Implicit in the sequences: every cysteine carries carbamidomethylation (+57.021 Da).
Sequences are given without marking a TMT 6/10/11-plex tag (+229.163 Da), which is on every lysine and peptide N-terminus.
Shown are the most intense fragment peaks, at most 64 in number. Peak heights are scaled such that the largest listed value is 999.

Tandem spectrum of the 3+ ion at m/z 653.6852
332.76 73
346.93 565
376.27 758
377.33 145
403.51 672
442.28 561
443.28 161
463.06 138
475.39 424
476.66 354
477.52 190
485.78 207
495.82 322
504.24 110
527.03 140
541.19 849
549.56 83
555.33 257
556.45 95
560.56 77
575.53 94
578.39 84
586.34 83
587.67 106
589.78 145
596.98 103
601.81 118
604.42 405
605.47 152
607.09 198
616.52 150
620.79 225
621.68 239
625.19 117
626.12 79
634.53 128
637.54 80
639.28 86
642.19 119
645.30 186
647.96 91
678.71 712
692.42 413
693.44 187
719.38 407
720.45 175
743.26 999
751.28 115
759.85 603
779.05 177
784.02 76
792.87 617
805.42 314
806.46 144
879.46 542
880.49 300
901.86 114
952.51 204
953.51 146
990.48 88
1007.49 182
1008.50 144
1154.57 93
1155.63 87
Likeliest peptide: PDLHLFQCDEVK, 99%
Calculated mass: 1958.0337 Da | Error: +0.0 ppm | Intensity explained: 77% | Organism: Homo sapiens | Stretches of unproven order: P1-D2
Fragment annotation:
  346.93 b(4)++
  376.27 y(1)
  377.33 y(1) isotope
  403.51 b(5)++
  442.28 b(2)
  443.28 b(2) isotope
  475.39 y(2)
  476.66 b(6)++
  504.24 y(6)++
  541.19 b(7)++
  555.33 b(3)
  556.45 b(3) isotope
  586.34 y(3)-H2O
  604.42 y(3)
  605.47 y(3) isotope
  620.79 b(8)++
  634.53 y(8)++
  647.96 p-H2O+++
  678.71 b(9)++
  692.42 b(4)
  693.44 b(4) isotope
  719.38 y(4)
  720.45 y(4) isotope
  743.26 b(10)++
  759.85 y(10)++
  792.87 b(11)++
  805.42 b(5)
  806.46 b(5) isotope
  879.46 y(5)
  880.49 y(5) isotope
  952.51 b(6)
  953.51 b(6) isotope
  990.48 y(6)-NH3
  1007.49 y(6)
  1008.50 y(6) isotope
  1154.57 y(7)

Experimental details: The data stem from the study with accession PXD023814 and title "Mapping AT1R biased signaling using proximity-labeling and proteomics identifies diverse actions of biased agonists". The sample material stems from Homo sapiens. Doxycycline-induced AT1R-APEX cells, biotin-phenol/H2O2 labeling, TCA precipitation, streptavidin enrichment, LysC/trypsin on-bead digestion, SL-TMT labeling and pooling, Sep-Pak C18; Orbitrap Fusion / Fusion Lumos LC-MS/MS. The proteins were cleaved with trypsin. Tandem mass spectra were obtained by CID. Fragment masses are of low resolution, good to about 0.5 m/z.